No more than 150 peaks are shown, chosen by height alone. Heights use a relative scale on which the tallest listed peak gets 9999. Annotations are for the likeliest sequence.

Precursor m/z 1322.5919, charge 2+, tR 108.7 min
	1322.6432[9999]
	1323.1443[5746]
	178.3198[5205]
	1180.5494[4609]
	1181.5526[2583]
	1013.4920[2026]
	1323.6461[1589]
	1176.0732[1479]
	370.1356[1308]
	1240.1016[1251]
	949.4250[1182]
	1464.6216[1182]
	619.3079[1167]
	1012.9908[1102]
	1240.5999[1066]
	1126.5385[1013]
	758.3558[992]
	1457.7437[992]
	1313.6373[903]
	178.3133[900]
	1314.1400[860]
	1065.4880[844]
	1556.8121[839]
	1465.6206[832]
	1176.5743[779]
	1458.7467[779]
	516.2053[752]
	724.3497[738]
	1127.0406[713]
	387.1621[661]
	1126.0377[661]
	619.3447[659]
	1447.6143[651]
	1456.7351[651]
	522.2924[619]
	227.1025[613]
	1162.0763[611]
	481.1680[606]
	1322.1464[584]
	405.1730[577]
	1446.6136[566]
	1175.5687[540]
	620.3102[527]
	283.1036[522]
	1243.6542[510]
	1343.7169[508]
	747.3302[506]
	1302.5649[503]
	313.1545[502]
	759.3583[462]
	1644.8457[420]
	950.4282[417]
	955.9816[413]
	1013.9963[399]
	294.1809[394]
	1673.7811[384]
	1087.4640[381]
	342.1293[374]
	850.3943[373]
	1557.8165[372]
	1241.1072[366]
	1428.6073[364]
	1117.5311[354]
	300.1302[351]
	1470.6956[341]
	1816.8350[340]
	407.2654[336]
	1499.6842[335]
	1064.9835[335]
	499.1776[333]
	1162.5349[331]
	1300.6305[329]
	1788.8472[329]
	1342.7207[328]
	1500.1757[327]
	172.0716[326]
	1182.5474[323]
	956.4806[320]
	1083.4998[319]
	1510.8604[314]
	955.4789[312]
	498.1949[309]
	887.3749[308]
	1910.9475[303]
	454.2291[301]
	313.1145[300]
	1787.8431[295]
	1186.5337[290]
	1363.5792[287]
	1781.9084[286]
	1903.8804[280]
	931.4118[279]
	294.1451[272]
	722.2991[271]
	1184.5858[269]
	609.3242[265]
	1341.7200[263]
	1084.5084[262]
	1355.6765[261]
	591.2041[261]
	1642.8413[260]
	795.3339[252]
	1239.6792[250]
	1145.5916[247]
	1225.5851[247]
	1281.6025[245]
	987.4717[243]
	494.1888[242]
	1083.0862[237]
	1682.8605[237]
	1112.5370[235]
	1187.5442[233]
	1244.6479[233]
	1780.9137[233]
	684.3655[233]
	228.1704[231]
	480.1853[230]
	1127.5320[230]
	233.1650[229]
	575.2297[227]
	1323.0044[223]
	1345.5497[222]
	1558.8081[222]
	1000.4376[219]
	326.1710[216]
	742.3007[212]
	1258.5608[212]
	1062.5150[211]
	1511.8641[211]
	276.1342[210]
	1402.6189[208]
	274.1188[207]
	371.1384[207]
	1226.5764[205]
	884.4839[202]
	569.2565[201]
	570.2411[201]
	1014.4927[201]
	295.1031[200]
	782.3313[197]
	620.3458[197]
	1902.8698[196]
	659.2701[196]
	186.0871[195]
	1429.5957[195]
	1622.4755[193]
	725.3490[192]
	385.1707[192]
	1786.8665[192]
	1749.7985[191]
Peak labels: [(1180.5494, "y11+"), (1181.5526, "y11+ 13C"), (370.1356, "b4-H2O+"), (1464.6216, "b13+"), (1065.4880, "y10-H2O+"), (1465.6206, "b13+ 13C"), (516.2053, "b5+"), (387.1621, "SNGQ internal"), (1447.6143, "b13-H2O+ 13C"), (522.2924, "PPVLD internal"), (1446.6136, "b13-H2O+"), (747.3302, "PEN[Deamidated]NYK internal"), (313.1545, "y2+"), (294.1809, "PPV internal"), (342.1293, "PEN[Deamidated] internal"), (300.1302, "NGQ internal"), (407.2654, "PPVL internal"), (1064.9835, "y19++"), (499.1776, "b5-NH3+"), (1162.5349, "y11-H2O+"), (1788.8472, "y16+ 13C"), (1182.5474, "y11+ 13C2"), (1083.4998, "y10+"), (498.1949, "b5-H2O+"), (887.3749, "y8+"), (313.1145, "b3-H2O+"), (1787.8431, "y16+"), (1363.5792, "b12+"), (1903.8804, "y17+ 13C"), (609.3242, "PPVLDS internal"), (1084.5084, "y10+ 13C"), (1281.6025, "y12+"), (1345.5497, "b12-H2O+"), (742.3007, "b7+"), (371.1384, "b4-H2O+ 13C"), (1902.8698, "y17+"), (659.2701, "y6+")]
Best match: ESNGQPEN[Deamidated]NYKTTPPVLDSDGSFF
Certainty: 75%
Could also be: ESNGQPENN[Deamidated]YKTTPPVLDSDGSFF (confidence 15%)
Positional isomers that this scan does not fully resolve.

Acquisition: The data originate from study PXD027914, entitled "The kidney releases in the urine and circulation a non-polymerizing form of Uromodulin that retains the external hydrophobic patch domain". Sample species: Homo sapiens. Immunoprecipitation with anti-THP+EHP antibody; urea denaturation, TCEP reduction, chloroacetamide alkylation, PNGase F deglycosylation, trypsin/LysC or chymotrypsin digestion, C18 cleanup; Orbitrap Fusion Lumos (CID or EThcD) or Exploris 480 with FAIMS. Sample conditions: method: Orbitrap Fusion Lumos, chymotrypsin digest, EThcD. Enzyme used for proteolysis: chymotrypsin. Peptide fragmentation: HCD.